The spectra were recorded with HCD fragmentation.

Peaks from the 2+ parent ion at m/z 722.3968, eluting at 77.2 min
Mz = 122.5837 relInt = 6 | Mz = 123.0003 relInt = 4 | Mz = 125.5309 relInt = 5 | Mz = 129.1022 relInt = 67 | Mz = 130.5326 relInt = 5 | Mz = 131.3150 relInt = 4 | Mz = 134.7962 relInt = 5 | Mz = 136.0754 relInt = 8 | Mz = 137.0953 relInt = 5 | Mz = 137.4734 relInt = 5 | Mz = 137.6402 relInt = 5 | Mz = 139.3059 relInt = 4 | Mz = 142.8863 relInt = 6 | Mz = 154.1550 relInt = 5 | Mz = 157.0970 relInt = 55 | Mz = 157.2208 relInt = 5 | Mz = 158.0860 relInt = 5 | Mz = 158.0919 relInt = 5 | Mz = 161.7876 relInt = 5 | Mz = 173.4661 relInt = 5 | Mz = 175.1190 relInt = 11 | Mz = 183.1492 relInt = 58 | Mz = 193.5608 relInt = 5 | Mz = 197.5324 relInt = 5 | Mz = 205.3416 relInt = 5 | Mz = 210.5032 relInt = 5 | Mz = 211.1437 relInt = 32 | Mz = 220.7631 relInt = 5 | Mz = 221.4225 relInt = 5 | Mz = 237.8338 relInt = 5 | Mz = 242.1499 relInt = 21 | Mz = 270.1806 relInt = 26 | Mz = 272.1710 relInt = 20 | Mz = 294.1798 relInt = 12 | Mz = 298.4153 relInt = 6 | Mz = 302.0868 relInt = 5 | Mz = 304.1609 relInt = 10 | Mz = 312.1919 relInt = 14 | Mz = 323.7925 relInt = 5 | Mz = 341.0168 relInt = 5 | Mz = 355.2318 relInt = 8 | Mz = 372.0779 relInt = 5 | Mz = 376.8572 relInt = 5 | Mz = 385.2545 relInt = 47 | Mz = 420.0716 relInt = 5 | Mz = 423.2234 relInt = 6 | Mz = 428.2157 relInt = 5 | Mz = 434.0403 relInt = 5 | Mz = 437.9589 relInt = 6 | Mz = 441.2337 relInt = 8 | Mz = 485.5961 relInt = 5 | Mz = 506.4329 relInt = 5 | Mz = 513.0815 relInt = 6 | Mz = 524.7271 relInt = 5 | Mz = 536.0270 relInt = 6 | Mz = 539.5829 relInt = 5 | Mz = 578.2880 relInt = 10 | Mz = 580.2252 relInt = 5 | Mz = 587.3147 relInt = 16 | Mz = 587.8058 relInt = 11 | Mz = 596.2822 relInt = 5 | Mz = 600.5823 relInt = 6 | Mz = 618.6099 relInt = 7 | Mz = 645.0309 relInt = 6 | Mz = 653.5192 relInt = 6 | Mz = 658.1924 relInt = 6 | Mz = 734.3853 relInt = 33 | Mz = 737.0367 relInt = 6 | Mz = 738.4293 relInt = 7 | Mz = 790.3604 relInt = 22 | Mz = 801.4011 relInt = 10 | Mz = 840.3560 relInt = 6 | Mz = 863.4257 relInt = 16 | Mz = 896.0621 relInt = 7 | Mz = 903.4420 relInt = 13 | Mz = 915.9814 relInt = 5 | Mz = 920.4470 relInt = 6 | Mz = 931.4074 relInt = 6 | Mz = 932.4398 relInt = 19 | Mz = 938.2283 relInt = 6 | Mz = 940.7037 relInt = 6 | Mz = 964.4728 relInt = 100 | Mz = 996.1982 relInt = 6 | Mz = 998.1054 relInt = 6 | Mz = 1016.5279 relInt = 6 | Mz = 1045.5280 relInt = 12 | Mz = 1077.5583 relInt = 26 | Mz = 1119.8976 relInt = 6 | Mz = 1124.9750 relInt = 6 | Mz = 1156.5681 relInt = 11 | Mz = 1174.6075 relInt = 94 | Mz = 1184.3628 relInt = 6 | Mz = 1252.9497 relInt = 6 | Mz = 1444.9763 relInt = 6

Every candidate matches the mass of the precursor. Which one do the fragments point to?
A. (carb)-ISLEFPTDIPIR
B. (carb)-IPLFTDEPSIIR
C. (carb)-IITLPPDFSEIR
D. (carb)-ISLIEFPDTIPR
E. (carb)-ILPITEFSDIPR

Answer: E
Matched b and y fragment ions: 4 for A, 4 for B, 7 for C, 5 for D and 12 for E.

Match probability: 99%
Peak labels:
mz,ion
129.1022,a1
157.0970,b1
158.0919,y1-NH3
175.1190,y1
183.1492,int(LP-CO)
211.1437,int(LP)
270.1806,b2
272.1710,y2
294.1798,int(PIT-H2O)
312.1919,int(PIT)
385.2545,y3
441.2337,int(PITE)
587.3147,y5
587.8058,y10++
734.3853,y6
863.4257,y7
964.4728,y8
1077.5583,y9
1174.6075,y10